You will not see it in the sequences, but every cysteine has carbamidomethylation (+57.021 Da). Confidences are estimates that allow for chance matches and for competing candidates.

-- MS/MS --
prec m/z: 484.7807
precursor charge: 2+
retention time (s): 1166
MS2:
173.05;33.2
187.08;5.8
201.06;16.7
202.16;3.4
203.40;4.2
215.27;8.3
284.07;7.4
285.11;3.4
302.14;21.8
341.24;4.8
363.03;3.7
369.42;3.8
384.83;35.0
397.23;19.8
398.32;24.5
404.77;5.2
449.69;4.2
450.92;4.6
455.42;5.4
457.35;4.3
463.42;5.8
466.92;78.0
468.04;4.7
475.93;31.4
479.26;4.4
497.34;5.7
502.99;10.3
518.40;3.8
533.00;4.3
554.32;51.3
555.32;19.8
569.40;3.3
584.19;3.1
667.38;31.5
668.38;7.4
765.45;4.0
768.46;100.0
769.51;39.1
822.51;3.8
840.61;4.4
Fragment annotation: 173.05 = a2; 187.08 = y2-NH3; 201.06 = b2; 302.14 = b3; 341.24 = y3; 384.83 = y8++; 397.23 = b4-H2O; 398.32 = y4; 475.93 = prec-H2O++; 479.26 = y5-H2O; 497.34 = y5; 554.32 = y6; 555.32 = y6 iso1; 667.38 = y7; 668.38 = y7 iso1; 765.45 = b8; 768.46 = y8; 769.51 = y8 iso1; 822.51 = b9
Best candidate: TVTIGVGHGK - secure, 99%
Elemental formula: C42H73N13O13
Matched intensity: 72%
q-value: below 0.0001
Observed mass: 967.547 Da
Order taken from the database: T1-V2

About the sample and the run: Sample origin: Cutibacterium granulosum DSM 20700. Enzyme: trypsin. The peptide ions were fragmented by CID; the mass spectrometer was Orbitrap Fusion Lumos. Low-resolution MS/MS; allow 0.5 m/z on fragment masses.